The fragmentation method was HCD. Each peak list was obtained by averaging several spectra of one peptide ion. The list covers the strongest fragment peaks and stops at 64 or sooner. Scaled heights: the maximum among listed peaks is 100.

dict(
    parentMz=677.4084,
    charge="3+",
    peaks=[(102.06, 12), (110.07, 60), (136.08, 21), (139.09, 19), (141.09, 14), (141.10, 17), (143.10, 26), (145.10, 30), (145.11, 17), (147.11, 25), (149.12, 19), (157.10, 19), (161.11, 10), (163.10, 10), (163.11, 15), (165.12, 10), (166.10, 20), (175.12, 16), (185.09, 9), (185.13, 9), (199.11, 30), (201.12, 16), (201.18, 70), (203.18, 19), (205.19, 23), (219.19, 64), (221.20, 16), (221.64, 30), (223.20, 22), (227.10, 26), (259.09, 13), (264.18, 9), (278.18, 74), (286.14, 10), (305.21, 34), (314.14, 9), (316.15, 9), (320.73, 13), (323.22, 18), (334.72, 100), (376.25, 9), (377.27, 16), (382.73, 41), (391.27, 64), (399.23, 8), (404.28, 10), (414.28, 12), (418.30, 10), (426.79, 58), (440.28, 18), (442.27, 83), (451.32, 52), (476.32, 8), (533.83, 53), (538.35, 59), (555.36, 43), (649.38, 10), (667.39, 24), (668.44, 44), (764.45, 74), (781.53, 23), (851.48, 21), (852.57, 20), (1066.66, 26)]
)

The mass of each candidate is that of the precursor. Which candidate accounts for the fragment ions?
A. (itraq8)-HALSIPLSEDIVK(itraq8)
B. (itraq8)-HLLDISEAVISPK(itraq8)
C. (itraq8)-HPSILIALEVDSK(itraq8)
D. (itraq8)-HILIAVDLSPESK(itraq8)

Best fit: D

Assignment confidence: 99%
Annotation:
- 102.06: imm(E)
- 110.07: imm(H)
- 157.10: int(SP-CO)
- 185.09: int(SP)
- 185.13: int(IA)
- 199.11: int(PE-CO)
- 201.12: int(LS)
- 221.64: b1 2+
- 227.10: int(PE)
- 278.18: b2 2+
- 286.14: int(AVD)
- 305.21: tag ion
- 314.14: int(SPE)
- 316.15: int(DLS)
- 334.72: b3 2+
- 382.73: y4 2+
- 391.27: b4 2+
- 399.23: int(IAVD)
- 414.28: a1
- 426.79: b5 2+
- 442.27: b1
- 451.32: y1
- 476.32: b6 2+
- 533.83: b7 2+
- 538.35: y2
- 555.36: b2
- 649.38: y3-H2O
- 667.39: y3
- 668.44: b3
- 764.45: y4
- 781.53: b4
- 851.48: y5
- 852.57: b5
- 1066.66: b7